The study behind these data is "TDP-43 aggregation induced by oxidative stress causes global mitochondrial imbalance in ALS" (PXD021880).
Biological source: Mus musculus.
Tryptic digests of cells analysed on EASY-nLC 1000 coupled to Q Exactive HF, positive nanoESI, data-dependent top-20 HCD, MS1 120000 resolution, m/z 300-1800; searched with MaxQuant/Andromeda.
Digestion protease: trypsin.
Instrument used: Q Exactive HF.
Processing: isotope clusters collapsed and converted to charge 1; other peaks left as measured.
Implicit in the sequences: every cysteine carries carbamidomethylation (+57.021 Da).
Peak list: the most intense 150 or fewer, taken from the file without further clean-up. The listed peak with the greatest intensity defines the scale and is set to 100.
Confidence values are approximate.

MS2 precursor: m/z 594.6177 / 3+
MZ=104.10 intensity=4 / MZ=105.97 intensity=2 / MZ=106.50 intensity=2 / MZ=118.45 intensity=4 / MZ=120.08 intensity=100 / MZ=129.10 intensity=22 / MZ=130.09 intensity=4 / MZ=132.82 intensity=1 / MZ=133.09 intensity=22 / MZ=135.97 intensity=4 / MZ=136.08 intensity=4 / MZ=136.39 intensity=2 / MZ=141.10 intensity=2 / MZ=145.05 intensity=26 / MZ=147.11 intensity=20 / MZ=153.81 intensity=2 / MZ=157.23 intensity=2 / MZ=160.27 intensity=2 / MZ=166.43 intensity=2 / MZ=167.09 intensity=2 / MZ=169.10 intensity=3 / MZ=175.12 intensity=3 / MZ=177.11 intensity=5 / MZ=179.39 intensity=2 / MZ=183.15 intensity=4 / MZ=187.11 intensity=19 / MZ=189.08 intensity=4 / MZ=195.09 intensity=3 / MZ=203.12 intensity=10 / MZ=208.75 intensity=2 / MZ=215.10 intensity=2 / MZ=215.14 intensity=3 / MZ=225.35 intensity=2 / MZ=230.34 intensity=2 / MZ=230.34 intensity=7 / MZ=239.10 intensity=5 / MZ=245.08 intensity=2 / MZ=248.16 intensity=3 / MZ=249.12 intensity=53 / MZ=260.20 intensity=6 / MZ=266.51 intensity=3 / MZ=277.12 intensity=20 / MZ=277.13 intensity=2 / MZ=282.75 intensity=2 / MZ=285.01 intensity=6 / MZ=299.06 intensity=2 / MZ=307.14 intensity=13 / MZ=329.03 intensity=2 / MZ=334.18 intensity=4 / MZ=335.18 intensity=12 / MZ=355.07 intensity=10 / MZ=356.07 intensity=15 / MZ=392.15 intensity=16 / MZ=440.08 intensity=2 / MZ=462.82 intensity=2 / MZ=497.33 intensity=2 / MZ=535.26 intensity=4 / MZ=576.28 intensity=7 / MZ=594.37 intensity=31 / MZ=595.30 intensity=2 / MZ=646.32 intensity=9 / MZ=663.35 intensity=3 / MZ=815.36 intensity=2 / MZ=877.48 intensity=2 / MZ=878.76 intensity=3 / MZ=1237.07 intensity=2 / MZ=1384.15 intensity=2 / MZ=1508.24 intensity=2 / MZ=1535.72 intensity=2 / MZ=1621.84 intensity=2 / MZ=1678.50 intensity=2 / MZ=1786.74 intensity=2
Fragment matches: 147.11 y1+ +K, 307.14 y2+ +C, 535.26 y4+ +EV, 663.35 y5+ +K, 877.48 y7+ +TL, 646.32 y12++, 277.12 b2+ +FE, 392.15 b3+ +D, 129.10 y1-H2O+, 130.09 y1-NH3+, 249.12 a2+, 187.11 internal-DV-CO, 215.10 internal-DV, 215.14 internal-TL, 245.08 internal-ED, 120.08 Imm-F
First choice: FEDVGGNDATLKEVCK
Confidence: high
Alternative assignments: none in contention
Mods: only the fixed ones
Calculated monoisotopic mass: 1780.8302 Da
Explained intensity: 53%
Cleavages seen: 8 of 15
Protein: Nuclear valosin-containing protein-like (Nvl, Q9DBY8)
Protein positions: 263-278
Taxon: Mus musculus
Measured neutral mass: 1780.831 Da